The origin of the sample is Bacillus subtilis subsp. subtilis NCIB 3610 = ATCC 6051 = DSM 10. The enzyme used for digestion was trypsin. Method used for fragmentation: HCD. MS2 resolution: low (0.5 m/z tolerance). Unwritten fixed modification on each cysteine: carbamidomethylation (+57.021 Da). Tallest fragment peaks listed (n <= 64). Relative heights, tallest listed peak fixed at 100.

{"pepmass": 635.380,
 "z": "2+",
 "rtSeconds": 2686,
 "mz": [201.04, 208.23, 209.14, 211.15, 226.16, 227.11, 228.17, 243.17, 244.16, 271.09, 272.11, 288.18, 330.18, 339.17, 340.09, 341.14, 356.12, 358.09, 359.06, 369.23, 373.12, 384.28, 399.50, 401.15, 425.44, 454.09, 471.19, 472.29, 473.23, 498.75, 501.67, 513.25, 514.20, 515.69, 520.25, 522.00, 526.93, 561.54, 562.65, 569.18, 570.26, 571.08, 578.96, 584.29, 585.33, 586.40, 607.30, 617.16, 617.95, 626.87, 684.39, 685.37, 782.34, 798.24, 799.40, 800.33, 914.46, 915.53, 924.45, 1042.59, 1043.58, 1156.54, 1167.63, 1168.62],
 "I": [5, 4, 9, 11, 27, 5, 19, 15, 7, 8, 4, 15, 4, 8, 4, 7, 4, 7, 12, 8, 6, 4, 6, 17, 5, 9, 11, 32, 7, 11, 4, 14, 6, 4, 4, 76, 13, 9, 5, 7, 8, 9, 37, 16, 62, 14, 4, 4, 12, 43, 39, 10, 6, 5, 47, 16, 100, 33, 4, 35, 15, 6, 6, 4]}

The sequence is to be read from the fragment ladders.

The precursor m/z of 635.380 at charge 2+ translates to a neutral mass of 1268.745 Da.

y series (read from the C-terminus; start 19.018, water plus a proton):
y2 288.18: +269.16 = a gap, perhaps L/I + R
y3 401.15: +112.97 = L/I
y4 472.29: +71.14 = A
y5 585.33: +113.04 = L/I
y6 684.39: +99.06 = V
y7 799.40: +115.01 = D
y8 914.46: +115.06 = D
y9 1042.59: +128.13 = K/Q
y10 1156.54: +113.95 = N
From the end of the y ladder to the whole peptide (MH+): 113.21 = L/I

The b ladder begins at 1.007 (a proton) and is read from the N-terminus:
b2 228.17: +227.16 = a gap, perhaps A + R, or K/Q + V, or L/I + N
b3 356.12: +127.95 = K/Q
b4 471.19: +115.07 = D
b? 798.24: +327.05 = a gap of unknown composition

Together the steps give LN(K/Q)DDVLAL[269.16 Da], with each open stretch written as its mass. Mass does not tell L from I, so L stands for either.

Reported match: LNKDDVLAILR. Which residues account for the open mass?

- LR: calculated 269.185, observed 269.16
Calculated mass 1268.745 Da; observed 1268.745 Da.

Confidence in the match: 99%
Peak identities:
m/z 288.18: y2+
m/z 401.15: y3+
m/z 472.29: y4+
m/z 585.33: y5+
m/z 684.39: y6+
m/z 799.40: y7+
m/z 914.46: y8+
m/z 1042.59: y9+
m/z 522.00: y9++
m/z 1156.54: y10+
m/z 578.96: y10++
m/z 228.17: b2+
m/z 356.12: b3+
m/z 471.19: b4+
m/z 798.24: b7+
m/z 271.09: y2-NH3+
m/z 384.28: y3-NH3+
m/z 782.34: y7-NH3+
m/z 211.15: b2-NH3+
m/z 339.17: b3-NH3+
m/z 454.09: b4-NH3+
m/z 569.18: b5-NH3+
m/z 473.23: y4+ 13C
m/z 586.40: y5+ 13C
m/z 800.33: y7+ 13C
m/z 915.53: y8+ 13C
m/z 1043.58: y9+ 13C